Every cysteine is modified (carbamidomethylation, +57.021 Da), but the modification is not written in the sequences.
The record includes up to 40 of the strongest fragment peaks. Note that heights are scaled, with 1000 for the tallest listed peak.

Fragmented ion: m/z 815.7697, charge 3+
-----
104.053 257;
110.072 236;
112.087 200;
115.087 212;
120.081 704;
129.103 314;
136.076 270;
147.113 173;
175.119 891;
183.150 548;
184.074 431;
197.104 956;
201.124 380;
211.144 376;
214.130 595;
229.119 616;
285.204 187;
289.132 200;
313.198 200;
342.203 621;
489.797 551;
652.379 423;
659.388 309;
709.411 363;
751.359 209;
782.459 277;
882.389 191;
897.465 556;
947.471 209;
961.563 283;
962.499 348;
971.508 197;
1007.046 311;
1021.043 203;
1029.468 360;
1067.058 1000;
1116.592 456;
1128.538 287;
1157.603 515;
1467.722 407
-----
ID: GRVPLEGIRPIEVFMCSVVMR
Estimated probability: 0.99
Elemental formula: C107H181N31O28S3
Theoretical neutral mass: 2444.2854 Da
Protein: Small COPII coat GTPase sar1 (vtr-7, P0C583)
Protein positions: 155-175
Precursor neutral mass: 2444.287 Da
Order not shown by the fragments: G1-R2, P4-E6, G7-R9, P10-E12, C16-S17, V19-M20
Identified fragments: 104.053 imm(M); 112.087 imm(R-17); 120.081 imm(F); 175.119 y1; 183.150 internal PL-28; 197.104 b2-17; 201.124 internal EV-28; 211.144 internal PL; 214.130 b2; 229.119 internal EV; 285.204 a3; 289.132 y2-17; 313.198 b3; 342.203 internal IEV; 489.797 b9^2; 652.379 b6; 659.388 b12^2; 751.359 y6; 782.459 b14^2; 897.465 y15^2; 961.563 b9-17; 962.499 b17-18^2; 971.508 b17^2; 1021.043 b18^2; 1029.468 y8; 1067.058 y18^2; 1116.592 y19^2; 1128.538 y9; 1467.722 y12

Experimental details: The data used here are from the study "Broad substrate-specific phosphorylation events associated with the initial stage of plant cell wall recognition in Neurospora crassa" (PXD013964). Sample organism: Neurospora crassa. Experimental condition: strain: FGSC 2489; genotype: wild type; medium: Vogel's salts, pre-grown on 2% sucrose; treatment: D-galacturonic acid + L-rhamnose; dose: 1 mM each; time: 2 minute. The proteins underwent trypsin digestion. These spectra were measured on Q Exactive.